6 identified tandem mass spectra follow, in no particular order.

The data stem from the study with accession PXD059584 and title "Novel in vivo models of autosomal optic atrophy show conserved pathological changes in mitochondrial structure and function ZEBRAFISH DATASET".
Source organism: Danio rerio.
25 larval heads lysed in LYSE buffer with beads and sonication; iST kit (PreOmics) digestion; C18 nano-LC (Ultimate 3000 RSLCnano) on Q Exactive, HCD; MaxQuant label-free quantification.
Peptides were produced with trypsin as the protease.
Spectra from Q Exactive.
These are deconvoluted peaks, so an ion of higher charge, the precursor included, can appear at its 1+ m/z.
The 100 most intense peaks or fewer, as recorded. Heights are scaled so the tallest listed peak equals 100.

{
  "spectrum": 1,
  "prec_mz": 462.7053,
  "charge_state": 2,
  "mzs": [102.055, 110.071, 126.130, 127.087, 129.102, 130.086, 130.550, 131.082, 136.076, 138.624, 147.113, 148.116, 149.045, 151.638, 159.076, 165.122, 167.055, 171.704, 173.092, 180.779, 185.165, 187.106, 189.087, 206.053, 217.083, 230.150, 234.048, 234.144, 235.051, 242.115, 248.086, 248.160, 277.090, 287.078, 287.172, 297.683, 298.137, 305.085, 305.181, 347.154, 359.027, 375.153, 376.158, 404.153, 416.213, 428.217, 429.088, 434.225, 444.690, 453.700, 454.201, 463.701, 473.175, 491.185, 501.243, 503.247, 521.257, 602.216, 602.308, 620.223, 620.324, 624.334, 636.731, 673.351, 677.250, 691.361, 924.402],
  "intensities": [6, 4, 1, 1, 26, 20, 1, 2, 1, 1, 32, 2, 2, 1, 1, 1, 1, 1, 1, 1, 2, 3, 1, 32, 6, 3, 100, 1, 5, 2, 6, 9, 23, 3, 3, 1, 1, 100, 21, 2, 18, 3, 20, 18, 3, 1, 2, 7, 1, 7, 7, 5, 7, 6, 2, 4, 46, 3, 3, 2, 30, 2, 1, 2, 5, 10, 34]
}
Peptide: M[Oxidation]EDVEGTK
Estimated confidence: probable, 90%
Calculated mass: 923.3906 Da
Source protein: Periaxin (prx, A0AB32T901)
Organism: Danio rerio
Stretches of unproven order: M1-E2, D3-V4
Assigned peaks: 102.055 E immonium; 129.102 y1-H2O; 130.086 y1-NH3; 147.113 y1; 148.116 y1 M+1; 230.150 y2-H2O; 248.160 y2; 277.090 b2; 287.172 y3-H2O; 305.181 y3; 416.213 y4-H2O; 434.225 y4; 453.700 parent-H2O²⁺; 454.201 parent-H2O²⁺ M+1; 473.175 b4-H2O; 491.185 b4; 602.216 b5-H2O; 620.223 b5; 677.250 b6; 924.402 parent

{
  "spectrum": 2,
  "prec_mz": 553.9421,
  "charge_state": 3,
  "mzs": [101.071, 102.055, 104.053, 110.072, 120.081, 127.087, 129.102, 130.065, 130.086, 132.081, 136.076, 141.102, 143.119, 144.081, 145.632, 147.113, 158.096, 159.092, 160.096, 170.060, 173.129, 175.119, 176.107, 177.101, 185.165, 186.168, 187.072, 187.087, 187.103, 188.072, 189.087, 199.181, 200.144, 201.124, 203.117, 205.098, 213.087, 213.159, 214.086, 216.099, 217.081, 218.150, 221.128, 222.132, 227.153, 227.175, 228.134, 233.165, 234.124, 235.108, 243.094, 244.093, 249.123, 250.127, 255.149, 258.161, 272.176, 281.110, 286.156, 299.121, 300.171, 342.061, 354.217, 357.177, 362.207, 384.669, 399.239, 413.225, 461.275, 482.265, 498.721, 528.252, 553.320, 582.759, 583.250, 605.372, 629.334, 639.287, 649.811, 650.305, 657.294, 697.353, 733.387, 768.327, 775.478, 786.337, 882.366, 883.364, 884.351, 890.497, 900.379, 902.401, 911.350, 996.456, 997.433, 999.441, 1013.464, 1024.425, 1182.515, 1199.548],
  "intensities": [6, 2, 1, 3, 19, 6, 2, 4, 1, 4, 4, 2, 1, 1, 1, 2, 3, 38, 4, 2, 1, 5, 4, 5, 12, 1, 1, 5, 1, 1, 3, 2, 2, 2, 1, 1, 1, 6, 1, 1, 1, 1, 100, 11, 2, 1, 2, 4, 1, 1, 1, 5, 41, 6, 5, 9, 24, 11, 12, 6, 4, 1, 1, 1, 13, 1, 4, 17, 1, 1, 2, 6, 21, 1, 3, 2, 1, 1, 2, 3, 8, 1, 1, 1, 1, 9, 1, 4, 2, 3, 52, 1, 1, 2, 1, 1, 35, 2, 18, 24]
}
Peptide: TFLVWINEEDHTR
Estimated confidence: confident, 99%
Calculated mass: 1658.8053 Da
Source protein: Creatine kinase U-type, mitochondrial (ckmt1, Q7ZUN7)
Organism: Danio rerio
Stretches of unproven order: T1-F2, H11-T12
Assigned peaks: 102.055 E immonium; 110.072 H immonium; 120.081 F immonium; 159.092 W immonium; 160.096 W immonium M+1; 175.119 y1; 185.165 internal LV-CO; 186.168 internal LV-CO M+1; 213.159 internal LV; 216.099 internal NE-CO; 221.128 a2; 222.132 a2 M+1; 228.134 internal IN; 244.093 internal NE; 249.123 b2; 250.127 b2 M+1; 258.161 internal VW-CO; 272.176 internal WI-CO; 286.156 internal VW; 300.171 internal WI; 357.177 internal INE; 362.207 b3; 384.669 y6-H2O²⁺; 399.239 internal LVW; 413.225 y3; 461.275 b4; 498.721 y8-NH3²⁺; 528.252 y4; 639.287 y5-H2O; 649.811 y10²⁺; 657.294 y5; 697.353 y11-H2O²⁺; 768.327 y6-H2O; 786.337 y6; 882.366 y7-H2O; 900.379 y7; 1013.464 y8; 1182.515 y9-NH3; 1199.548 y9

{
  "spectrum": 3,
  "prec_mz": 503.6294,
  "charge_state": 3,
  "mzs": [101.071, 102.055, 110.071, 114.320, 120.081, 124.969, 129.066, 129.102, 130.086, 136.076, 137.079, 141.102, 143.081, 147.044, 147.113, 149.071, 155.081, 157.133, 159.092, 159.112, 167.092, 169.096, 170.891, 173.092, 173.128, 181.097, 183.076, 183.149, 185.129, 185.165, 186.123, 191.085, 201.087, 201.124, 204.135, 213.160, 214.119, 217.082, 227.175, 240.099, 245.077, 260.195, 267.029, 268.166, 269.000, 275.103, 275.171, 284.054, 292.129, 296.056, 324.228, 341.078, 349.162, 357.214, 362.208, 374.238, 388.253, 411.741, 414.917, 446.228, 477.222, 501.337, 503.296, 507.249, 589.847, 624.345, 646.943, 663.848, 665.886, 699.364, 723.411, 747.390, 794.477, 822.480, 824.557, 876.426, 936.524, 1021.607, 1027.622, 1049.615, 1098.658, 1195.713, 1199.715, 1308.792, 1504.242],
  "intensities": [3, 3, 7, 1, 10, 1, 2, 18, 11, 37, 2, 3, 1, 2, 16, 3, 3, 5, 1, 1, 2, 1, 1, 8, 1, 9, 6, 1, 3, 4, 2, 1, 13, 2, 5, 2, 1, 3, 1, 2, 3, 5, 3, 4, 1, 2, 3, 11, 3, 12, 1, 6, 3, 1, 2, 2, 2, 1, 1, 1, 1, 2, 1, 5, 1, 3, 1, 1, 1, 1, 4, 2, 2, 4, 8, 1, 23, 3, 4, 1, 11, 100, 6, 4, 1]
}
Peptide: EAIPALRGEVVNIK
Estimated confidence: confident, 99%
Calculated mass: 1507.8722 Da
Source protein: Titin isoform X1 (ttn.1, A0AC58GHJ4)
Organism: Danio rerio
Stretches of unproven order: E1-A2, L6-V11
Assigned peaks: 102.055 a1; 129.102 y1-H2O; 130.086 y1-NH3; 141.102 internal PA-CO; 147.113 y1; 157.133 internal AI-CO; 169.096 internal PA; 173.092 a2; 183.076 b2-H2O; 185.129 internal AI; 186.123 internal VN-CO; 201.087 b2; 214.119 internal VN; 260.195 y2; 357.214 y3-NH3; 374.238 y3; 589.847 y11-NH3²⁺; 624.345 internal PALRGE; 1027.622 y9; 1098.658 y10; 1195.713 y11; 1308.792 y12

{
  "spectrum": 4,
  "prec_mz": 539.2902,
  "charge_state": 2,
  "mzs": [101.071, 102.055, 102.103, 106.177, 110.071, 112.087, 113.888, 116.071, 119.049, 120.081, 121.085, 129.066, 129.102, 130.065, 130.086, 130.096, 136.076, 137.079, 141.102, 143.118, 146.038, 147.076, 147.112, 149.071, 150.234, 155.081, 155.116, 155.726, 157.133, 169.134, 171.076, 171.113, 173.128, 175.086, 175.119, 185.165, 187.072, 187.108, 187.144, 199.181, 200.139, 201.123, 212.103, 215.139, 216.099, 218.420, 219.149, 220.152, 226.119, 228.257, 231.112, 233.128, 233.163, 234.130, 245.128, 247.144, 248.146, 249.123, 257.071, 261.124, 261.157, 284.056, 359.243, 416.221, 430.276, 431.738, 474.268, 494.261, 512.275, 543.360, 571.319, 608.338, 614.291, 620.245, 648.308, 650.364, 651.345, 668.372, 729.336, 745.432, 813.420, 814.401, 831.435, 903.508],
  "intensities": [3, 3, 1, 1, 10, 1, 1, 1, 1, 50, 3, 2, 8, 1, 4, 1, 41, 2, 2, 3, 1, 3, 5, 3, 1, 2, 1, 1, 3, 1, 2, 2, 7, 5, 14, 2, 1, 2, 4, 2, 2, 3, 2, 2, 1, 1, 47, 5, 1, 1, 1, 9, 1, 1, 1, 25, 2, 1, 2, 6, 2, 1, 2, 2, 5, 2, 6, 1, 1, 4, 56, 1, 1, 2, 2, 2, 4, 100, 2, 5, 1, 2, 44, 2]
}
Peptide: FVYPPGLER
Estimated confidence: confident, 99%
Calculated mass: 1076.5655 Da
Stretches of unproven order: F1-V2, G6-E8
Assigned peaks: 102.055 E immonium; 112.087 R-NH3 immonium; 120.081 F immonium; 121.085 F immonium M+1; 136.076 Y immonium; 137.079 Y immonium M+1; 143.118 internal GL-CO; 155.081 internal PG; 171.113 internal GL; 175.119 y1; 219.149 a2; 220.152 a2 M+1; 233.128 internal YP-CO; 234.130 internal YP-CO M+1; 247.144 b2; 248.146 b2 M+1; 261.124 internal YP; 416.221 y7²⁺; 474.268 y4; 494.261 internal PPGLE; 571.319 y5; 650.364 y6-H2O; 651.345 y6-NH3; 668.372 y6; 813.420 y7-H2O; 814.401 y7-NH3; 831.435 y7

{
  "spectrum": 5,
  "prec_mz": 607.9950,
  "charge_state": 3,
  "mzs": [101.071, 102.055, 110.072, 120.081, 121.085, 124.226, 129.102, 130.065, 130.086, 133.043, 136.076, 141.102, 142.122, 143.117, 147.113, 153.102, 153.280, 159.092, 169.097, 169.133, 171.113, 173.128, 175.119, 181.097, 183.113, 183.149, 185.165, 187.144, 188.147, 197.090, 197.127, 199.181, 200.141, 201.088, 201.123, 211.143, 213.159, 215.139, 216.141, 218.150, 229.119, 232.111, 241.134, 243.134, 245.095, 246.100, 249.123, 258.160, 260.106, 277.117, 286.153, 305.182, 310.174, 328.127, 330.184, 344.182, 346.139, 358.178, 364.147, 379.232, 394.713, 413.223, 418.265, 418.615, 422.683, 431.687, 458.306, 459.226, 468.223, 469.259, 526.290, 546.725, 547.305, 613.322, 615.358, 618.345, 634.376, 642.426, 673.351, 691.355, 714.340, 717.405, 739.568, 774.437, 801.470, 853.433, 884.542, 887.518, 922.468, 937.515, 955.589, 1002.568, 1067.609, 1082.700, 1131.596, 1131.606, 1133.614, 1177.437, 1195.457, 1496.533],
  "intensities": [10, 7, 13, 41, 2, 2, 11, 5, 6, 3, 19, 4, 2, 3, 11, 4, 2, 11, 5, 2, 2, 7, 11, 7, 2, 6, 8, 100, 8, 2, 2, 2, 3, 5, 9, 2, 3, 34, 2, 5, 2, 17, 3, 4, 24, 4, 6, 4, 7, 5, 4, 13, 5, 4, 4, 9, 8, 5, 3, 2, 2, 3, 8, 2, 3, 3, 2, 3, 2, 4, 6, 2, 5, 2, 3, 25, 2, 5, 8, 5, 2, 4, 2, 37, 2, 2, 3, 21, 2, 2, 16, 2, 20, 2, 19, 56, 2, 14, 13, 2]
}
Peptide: TLEFSLPM[Oxidation]LGVAELSAK
Estimated confidence: confident, 99%
Calculated mass: 1820.9594 Da
Source protein: Apolipoprotein B-100 (apoba, A0A8N7T7N7)
Organism: Danio rerio
Stretches of unproven order: T1-L2, F4-L6, P7-M8, G10-V11
Assigned peaks: 102.055 E immonium; 120.081 F immonium; 121.085 F immonium M+1; 129.102 y1-H2O; 130.086 y1-NH3; 143.117 internal LG-CO; 147.113 y1; 171.113 internal LG; 183.149 internal LP-CO; 187.144 a2; 188.147 a2 M+1; 197.127 b2-H2O; 200.141 y2-H2O; 201.088 internal AE; 201.123 y2-NH3; 211.143 internal LP; 215.139 b2; 216.141 b2 M+1; 218.150 y2; 243.134 internal LE; 245.095 internal PM[Oxidation]; 246.100 internal PM[Oxidation] M+1; 249.123 internal EF-CO; 277.117 internal EF; 305.182 y3; 344.182 b3; 346.139 internal EFS-H2O; 358.178 internal LPM[Oxidation]; 364.147 internal EFS; 418.265 y4; 547.305 y5; 618.345 y6; 673.351 b6-H2O; 774.437 y8; 887.518 y9; 1067.609 y11-CH4SO; 1131.606 y11

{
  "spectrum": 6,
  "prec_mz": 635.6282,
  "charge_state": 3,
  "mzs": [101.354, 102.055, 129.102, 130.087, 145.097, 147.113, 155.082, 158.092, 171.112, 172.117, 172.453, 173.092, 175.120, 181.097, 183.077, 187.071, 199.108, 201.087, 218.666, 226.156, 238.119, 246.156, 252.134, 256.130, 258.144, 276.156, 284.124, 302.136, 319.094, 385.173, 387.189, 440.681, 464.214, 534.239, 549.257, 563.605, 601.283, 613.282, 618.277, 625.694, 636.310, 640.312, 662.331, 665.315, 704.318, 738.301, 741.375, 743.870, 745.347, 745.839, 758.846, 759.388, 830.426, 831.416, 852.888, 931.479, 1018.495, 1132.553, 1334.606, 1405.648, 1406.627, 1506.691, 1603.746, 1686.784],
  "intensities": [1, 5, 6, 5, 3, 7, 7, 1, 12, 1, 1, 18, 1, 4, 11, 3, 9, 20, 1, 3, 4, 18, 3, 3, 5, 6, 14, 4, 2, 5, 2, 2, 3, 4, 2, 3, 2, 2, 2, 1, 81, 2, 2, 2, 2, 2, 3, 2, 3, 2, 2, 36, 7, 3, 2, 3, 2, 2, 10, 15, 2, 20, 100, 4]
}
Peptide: EATPTADSNSTAPKEEEK
Estimated confidence: confident, 99%
Calculated mass: 1903.8647 Da
Source protein: Brain acid soluble protein 1 homolog (basp1, Q1RM09)
Organism: Danio rerio
Stretches of unproven order: E1-A2, D7-S8
Assigned peaks: 102.055 a1; 129.102 y1-H2O; 130.087 y1-NH3; 147.113 y1; 171.112 internal TP-CO; 172.117 internal TP-CO M+1; 173.092 a2; 181.097 internal TP-H2O; 183.077 b2-H2O; 187.071 internal AD; 199.108 internal TP; 201.087 b2; 226.156 internal PK; 258.144 y2-H2O; 276.156 y2; 284.124 b3-H2O; 302.136 b3; 385.173 internal PTAD; 387.189 y3-H2O; 534.239 y4; 601.283 y11-H2O²⁺; 613.282 internal PKEEE; 662.331 y5; 741.375 y6-H2O; 745.347 y14-NH3²⁺; 759.388 y6; 830.426 y7; 852.888 y16²⁺; 931.479 y8; 1018.495 y9; 1132.553 y10; 1334.606 y12; 1405.648 y13; 1506.691 y14; 1603.746 y15; 1686.784 y16-H2O